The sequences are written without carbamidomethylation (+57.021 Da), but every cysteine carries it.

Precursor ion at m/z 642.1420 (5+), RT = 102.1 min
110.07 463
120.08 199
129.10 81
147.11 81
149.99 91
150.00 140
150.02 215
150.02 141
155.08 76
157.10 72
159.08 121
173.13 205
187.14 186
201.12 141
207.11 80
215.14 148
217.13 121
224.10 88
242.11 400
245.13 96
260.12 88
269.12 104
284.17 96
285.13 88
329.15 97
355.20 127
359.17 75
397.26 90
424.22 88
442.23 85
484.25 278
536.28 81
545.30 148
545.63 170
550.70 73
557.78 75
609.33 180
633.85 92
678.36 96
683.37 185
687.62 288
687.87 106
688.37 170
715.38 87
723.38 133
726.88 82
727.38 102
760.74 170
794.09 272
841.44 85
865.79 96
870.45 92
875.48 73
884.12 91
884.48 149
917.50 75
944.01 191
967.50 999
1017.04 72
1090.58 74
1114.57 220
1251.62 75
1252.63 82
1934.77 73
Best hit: ASTLSPGGGVTVFFHAIISLHFPFNPDLHK
ID confidence: 99%
Chemical formula: C152H224N38O39
Calculated mass: 3205.6713 Da
Share of listed intensity explained: 64%
Backbone bonds with an ion: 15 of 29
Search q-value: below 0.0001
From protein: E3 ubiquitin-protein ligase RNF213 (RNF213, Q63HN8)
Residues: 370-399
Measured neutral mass: 3205.674 Da
Matched peaks:
147.11 → y_1
284.17 → y_2
397.26 → y_3
609.33 → y_5
723.38 → y_6
870.45 → y_7
967.50 → y_8
484.25 → y_8^2
1114.57 → y_9
557.78 → y_9^2
1251.62 → y_10
1017.04 → y_17^2
678.36 → y_17^3
1090.58 → y_18^2
727.38 → y_18^3
794.09 → y_20^3
884.12 → y_24^3
159.08 → b_2
260.12 → b_3
129.10 → y_1-H2O
242.11 → b_3-H2O
355.20 → b_4-H2O
442.23 → b_5-H2O
155.08 → internal-PG
157.10 → internal-GV
173.13 → internal-LS-CO
187.14 → internal-TL-CO
201.12 → internal-LS
215.14 → internal-TL
217.13 → internal-FP-CO
245.13 → internal-FP
269.12 → internal-PGGG
285.13 → internal-FH
359.17 → internal-PFN
110.07 → immonium H
120.08 → immonium F
1252.63 → y_10+i

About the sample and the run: Species sampled: Homo sapiens. Experimental condition: strain: U2OS; material: cells; genotype: overexpression of TMEM55B-GFP; extract: GFP immunoprecipitation, gel bands. The proteins were cleaved with trypsin. The fragmentation method was HCD, and the measurements were made on Orbitrap Fusion Lumos.